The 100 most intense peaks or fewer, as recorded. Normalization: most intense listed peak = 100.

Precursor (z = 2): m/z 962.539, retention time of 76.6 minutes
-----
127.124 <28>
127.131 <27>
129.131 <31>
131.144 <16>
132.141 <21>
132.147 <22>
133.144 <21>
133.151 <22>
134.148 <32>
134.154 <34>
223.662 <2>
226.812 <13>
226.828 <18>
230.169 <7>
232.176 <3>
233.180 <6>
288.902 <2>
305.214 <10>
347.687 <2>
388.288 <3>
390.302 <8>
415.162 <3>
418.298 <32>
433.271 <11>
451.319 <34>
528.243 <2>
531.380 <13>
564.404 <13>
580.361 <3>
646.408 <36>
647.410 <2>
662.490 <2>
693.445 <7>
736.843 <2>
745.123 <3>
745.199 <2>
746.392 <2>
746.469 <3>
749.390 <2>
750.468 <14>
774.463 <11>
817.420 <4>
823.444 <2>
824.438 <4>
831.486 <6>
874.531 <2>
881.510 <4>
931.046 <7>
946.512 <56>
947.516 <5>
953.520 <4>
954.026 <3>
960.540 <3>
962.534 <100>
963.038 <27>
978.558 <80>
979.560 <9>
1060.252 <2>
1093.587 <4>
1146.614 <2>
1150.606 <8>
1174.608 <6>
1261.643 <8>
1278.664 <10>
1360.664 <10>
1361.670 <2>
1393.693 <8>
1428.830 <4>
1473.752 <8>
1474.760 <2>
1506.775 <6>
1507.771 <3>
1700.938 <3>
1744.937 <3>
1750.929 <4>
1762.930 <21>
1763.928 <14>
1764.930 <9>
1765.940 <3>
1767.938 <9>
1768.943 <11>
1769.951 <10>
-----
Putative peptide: (tmtpro)-LLDQGDPMGEIK(tmtpro) (firm)
PTMs: a TMTpro tag on the N-terminus and a TMTpro tag on K12; Molecular formula: C72[13C]14H144N16[15N]4O26S; Measured neutral mass: 1923.063 Da; Order not shown by the fragments: none
Assignments:
mz,ion
127.124,reporter
127.131,reporter
129.131,reporter
131.144,reporter
132.141,reporter
132.147,reporter
133.144,reporter
133.151,reporter
134.148,reporter
134.154,reporter
305.214,intact tag
390.302,a(1)
415.162,internal-PMGE
418.298,b(1)
451.319,y(1)
528.243,internal-PMGEI
531.380,b(2)
564.404,y(2)
646.408,b(3)
647.410,b(3)+i
693.445,y(3)
746.469,a(4)
750.468,y(4)
774.463,b(4)
831.486,b(5)
881.510,y(5)
946.512,b(6)
947.516,b(6)+i
960.540,y(6)-H2O
962.534,parent^2
963.038,parent^2+i
978.558,y(6)
979.560,y(6)+i
1093.587,y(7)
1146.614,a(8)
1150.606,y(8)
1174.608,b(8)
1261.643,y(9)-NH3
1278.664,y(9)
1360.664,b(10)
1361.670,b(10)+i
1393.693,y(10)
1473.752,b(11)
1474.760,b(11)+i
1506.775,y(11)
1507.771,y(11)+i

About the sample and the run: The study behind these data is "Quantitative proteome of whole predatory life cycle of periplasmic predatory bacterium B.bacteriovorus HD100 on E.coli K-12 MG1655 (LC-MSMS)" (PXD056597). Sample from Bdellovibrio bacteriovorus HD100. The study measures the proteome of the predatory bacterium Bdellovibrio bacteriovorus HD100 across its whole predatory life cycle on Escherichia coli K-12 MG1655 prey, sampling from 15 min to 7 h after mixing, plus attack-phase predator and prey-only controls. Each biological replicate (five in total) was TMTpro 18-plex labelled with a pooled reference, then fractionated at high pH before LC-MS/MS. Sample conditions: strain: HD100 and K-12 MG1655; material: cell pellet; genotype: wild type; medium: Ca/HEPES buffer. Digestion: trypsin. Instrument of acquisition: Orbitrap Fusion Lumos.